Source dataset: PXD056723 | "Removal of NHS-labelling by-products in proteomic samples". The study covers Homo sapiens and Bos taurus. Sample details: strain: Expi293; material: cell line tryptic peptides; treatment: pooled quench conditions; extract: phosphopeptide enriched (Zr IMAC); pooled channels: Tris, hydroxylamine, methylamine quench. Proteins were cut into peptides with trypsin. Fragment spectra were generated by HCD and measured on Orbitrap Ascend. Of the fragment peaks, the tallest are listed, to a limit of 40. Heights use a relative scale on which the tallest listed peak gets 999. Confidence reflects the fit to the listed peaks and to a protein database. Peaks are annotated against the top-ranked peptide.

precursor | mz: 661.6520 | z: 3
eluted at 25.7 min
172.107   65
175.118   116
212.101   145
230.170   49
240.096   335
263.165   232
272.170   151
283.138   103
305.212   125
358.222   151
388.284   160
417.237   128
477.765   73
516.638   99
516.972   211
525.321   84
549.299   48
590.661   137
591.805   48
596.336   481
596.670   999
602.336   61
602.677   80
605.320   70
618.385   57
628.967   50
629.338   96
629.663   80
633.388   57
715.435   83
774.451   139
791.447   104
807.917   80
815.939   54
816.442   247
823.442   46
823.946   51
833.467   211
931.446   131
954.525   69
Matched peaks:
175.118 → y1
240.096 → b2-H3PO4
263.165 → y4²⁺
272.170 → y2
283.138 → int(QPG)
305.212 → tag ion
417.237 → y8-H3PO4²⁺
477.765 → b6-H3PO4²⁺
525.321 → y4
549.299 → y12³⁺
618.385 → int(GQK[TMTpro])
633.388 → y9-H3PO4²⁺
715.435 → int(PGQK[TMTpro])
774.451 → y12-H3PO4²⁺
823.442 → y12²⁺
823.946 → y12²⁺ isotope
833.467 → y8-H3PO4
931.446 → y8
954.525 → b6-H3PO4
Peptide: [Acetyl]-S[Phospho]QPGQK[TMTpro]PAAS[Phospho]PRPR [highly likely, 90%]
Modified residues: acetylation on the N-terminus, phosphorylation on S1, a TMTpro tag on K6 and phosphorylation on S10 | Molecular formula: C72[13C]7H134N24[15N]2O29P2 | Calculated monoisotopic mass: 1981.9461 Da | Mass error: -6.0 ppm | Bonds covered: 5 of 13 | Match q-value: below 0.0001 | Protein match: Isoform 5 of Calpastatin (CAST, P20810-5) | Location: 2-15 | Neutral mass: 1981.934 Da | Order taken from the database: S1-Q2, P3-K6, P7-S10, P11-R12